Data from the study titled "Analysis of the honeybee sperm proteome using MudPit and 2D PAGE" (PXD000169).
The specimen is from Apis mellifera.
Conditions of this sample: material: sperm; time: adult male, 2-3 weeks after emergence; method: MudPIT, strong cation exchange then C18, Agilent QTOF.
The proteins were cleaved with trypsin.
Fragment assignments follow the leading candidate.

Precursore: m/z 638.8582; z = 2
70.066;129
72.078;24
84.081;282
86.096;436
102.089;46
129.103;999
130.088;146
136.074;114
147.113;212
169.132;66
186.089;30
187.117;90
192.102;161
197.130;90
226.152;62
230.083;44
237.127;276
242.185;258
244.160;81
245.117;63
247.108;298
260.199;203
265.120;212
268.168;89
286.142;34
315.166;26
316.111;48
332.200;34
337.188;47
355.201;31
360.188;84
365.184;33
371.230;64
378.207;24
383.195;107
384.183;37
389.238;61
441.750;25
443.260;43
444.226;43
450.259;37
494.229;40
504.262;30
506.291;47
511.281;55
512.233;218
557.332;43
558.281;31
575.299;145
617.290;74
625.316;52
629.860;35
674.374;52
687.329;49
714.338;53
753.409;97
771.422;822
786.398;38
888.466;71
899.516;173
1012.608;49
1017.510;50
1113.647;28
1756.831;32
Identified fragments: 147.11 = y1 | 260.20 = y2 | 389.24 = y3 | 504.26 = y4 | 575.30 = y5 | 674.37 = y6 | 771.42 = y7 | 899.52 = y8 | 450.26 = y8²⁺ | 1012.61 = y9 | 1113.65 = y10 | 557.33 = y10²⁺ | 265.12 = b2 | 378.21 = b3 | 506.29 = b4 | 888.47 = b8 | 1017.51 = b9 | 129.10 = y1-H2O | 130.09 = y1-NH3 | 242.19 = y2-H2O | 371.23 = y3-H2O | 558.28 = y5-NH3 | 753.41 = y7-H2O | 441.75 = y8-NH3²⁺ | 247.11 = b2-H2O | 360.19 = b3-H2O | 237.13 = a2 | 629.86 = prec-H2O²⁺ | 169.13 = internal PV-CO | 197.13 = internal PV | 226.15 = internal KP | 268.17 = internal PVA | 286.14 = internal VAD | 316.11 = internal ADE | 383.20 = internal PVAD | 512.23 = internal PVADE | 625.32 = internal PVADEL | 70.07 = imm. P | 84.08 = imm. K-NH3 | 86.10 = imm. L/I | 136.07 = imm. Y
Matches:
1. YTIKPVADELK - 0.99
Molecular formula: C59H97N13O18
Precursor mass error: -4.4 ppm
Explained intensity: 84%
Cleavages seen: 10 of 10
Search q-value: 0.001
Observed mass: 1275.702 Da
Residues whose order the peaks leave open: none